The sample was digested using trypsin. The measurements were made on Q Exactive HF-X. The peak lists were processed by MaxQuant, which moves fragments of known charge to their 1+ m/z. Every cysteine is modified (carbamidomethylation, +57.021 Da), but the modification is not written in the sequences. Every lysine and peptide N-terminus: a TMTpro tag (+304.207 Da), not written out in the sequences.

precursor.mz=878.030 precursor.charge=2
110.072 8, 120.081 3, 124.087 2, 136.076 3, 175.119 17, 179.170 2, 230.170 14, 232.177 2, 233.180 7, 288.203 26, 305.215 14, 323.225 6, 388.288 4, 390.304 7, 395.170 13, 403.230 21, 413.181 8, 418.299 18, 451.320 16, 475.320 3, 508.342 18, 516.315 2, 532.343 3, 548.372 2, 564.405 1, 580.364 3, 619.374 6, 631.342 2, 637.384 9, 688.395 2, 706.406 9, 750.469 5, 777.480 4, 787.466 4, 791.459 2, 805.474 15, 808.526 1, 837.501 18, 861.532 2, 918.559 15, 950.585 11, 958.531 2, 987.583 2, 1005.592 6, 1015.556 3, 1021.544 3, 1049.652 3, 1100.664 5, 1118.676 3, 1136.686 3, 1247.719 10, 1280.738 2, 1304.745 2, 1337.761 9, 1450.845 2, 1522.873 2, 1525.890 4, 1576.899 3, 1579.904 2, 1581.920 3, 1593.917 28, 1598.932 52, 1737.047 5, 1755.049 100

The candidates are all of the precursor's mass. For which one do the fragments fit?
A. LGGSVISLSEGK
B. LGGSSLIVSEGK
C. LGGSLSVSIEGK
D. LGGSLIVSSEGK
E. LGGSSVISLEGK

Best fit: E
The b and y ions that match come to 15 for A, 15 for B, 17 for C, 13 for D and 21 for E.

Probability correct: 0.99
Annotation: y1 = 451.32; y2 = 508.34; y3 = 637.38; y4 = 750.47; y5 = 837.50; y6 = 950.59; y7 = 1049.65; y8 = 1136.69; y10 = 1280.74; y11 = 1337.76; b1 = 418.30; b2 = 475.32; b3 = 532.34; b4 = 619.37; b5 = 706.41; b6 = 805.47; b7 = 918.56; b8 = 1005.59; b9 = 1118.68; b10 = 1247.72; b11 = 1304.75; b5-H2O = 688.40; b6-H2O = 787.47; b8-H2O = 987.58; b9-H2O = 1100.66; a1 = 390.30; a6 = 777.48; precursor = 1755.05; whole tag = 305.22